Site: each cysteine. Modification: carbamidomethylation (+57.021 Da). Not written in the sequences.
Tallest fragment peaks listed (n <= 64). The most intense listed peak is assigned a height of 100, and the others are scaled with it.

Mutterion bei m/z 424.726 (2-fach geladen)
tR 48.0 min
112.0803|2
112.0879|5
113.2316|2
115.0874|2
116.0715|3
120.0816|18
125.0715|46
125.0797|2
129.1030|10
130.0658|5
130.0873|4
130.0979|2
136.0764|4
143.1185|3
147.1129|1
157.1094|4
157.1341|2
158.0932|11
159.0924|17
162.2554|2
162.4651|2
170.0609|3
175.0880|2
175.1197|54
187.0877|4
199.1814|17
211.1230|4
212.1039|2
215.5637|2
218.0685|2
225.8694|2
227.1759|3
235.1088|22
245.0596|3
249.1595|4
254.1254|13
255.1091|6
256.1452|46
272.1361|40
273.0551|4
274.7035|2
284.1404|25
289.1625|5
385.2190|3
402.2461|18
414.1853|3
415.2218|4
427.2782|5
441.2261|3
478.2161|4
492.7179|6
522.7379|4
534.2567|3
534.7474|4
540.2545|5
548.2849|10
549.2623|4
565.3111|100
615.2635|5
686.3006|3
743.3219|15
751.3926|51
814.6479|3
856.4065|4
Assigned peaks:
- y1 +R, 175.12
- y2 +N, 289.16
- y3 +L, 402.25
- y4 +Y, 565.31
- y5 +W, 751.39
- b2 +PW, 284.14
- y1-H2O, 157.11
- y1-NH3, 158.09
- y2-NH3, 272.14
- y3-NH3, 385.22
- y4-NH3, 548.28
- a2, 256.15
- immonium R-NH3, 112.09
- immonium Y, 136.08
- immonium W, 159.09
Peptide matches: {"PWYLNR": "99%"}
Mods: none; Calculated mass: 847.4341 Da; Cleavages seen: 5 of 5; Residues the ladder does not order: none

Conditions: The sample was obtained from Homo sapiens. The data were collected using HCD fragmentation.